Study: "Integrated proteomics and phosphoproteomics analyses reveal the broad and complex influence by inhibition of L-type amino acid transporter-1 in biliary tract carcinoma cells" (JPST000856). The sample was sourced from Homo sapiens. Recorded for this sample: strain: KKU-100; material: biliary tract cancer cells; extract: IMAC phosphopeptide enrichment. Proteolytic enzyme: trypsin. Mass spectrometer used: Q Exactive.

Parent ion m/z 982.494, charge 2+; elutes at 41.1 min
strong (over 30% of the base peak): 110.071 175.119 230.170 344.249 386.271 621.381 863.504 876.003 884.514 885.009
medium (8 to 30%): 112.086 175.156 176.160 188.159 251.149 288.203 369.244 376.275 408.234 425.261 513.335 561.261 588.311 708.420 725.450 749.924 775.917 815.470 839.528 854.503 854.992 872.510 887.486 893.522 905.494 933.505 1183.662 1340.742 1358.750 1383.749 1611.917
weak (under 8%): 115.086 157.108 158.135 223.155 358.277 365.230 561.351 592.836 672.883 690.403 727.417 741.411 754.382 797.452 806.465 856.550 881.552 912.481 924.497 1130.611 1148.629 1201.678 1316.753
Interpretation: [TMT6plex]-RPIERS[Phospho]QS[Phospho]PVHLR
Certainty: almost certain
Lower-ranked matches: nothing close
PTMs: a TMT 6/10/11-plex tag on the N-terminus, phosphorylation on S6 and phosphorylation on S8 | Share of listed intensity explained: 36% | Bonds covered: 7 of 12 | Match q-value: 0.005 | Protein match: Msx2-interacting protein (SPEN, Q96T58) | Residues: 720-732 | Organism: Homo sapiens | Neutral mass: 1962.973 Da | Order taken from the database: P2-E4, S6-S8, P9-V10
Matched peaks: Imm-H at 110.071, Imm-R-NH3 at 112.086, y1-H2O at 157.108, y1 at 175.119, intact tag at 230.170, y2 at 288.203, a1 at 358.277, b1 at 386.271, y3-NH3 at 408.234, y3 at 425.261, y5 at 621.381, y6-H3PO4 at 690.403, b4-NH3 at 708.420, b4 at 725.450, b5 at 881.552, precursor-H3PO4++ at 933.505